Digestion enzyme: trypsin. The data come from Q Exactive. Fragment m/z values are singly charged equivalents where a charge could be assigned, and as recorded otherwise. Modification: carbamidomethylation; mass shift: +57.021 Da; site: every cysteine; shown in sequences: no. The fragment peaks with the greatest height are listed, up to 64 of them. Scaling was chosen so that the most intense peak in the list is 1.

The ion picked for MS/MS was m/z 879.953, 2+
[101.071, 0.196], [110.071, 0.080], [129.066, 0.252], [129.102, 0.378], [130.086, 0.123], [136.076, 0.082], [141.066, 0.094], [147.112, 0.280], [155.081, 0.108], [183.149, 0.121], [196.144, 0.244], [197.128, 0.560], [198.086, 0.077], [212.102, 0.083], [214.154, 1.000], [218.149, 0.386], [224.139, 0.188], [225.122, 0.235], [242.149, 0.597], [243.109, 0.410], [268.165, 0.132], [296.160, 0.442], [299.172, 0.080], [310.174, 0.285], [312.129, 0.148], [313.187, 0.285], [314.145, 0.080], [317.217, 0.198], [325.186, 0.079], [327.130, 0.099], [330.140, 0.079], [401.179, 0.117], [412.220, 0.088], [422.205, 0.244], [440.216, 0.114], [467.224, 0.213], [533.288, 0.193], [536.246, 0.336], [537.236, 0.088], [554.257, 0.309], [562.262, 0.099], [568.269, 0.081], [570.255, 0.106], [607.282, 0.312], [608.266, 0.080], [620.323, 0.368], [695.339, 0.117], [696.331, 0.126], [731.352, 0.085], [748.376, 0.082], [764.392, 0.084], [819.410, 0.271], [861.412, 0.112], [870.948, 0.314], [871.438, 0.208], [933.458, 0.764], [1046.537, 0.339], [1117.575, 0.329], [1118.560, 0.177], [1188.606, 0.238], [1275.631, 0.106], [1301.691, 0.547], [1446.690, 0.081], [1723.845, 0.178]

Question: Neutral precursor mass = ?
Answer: The neutral mass is 1757.891 Da, from (m/z − 1.00728) × 2.

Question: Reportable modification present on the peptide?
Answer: No, none.

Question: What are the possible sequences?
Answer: QLAGNSAAINAQSSEVAK
Conf.: confident

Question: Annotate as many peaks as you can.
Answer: 101.071 a1 | 129.066 AG internal | 129.102 y1-H2O | 130.086 y1-NH3 | 147.112 y1 | 214.154 a2 | 218.149 y2 | 224.139 b2-H2O | 225.122 b2-NH3 | 242.149 b2 | 243.109 AGN internal | 296.160 b3-NH3 | 313.187 b3 | 314.145 NAQ internal | 317.217 y3 | 330.140 AGNS internal | 467.224 b5-NH3 | 533.288 y5 | 554.257 b6-NH3 | 620.323 y6 | 695.339 y14^2 | 696.331 b8-NH3 | 731.352 y7-NH3 | 748.376 y7 | 819.410 y8 | 870.948 precursor-H2O^2 | 871.438 precursor-NH3^2 | 933.458 y9 | 1046.537 y10 | 1117.575 y11 | 1188.606 y12 | 1275.631 y13 | 1446.690 y15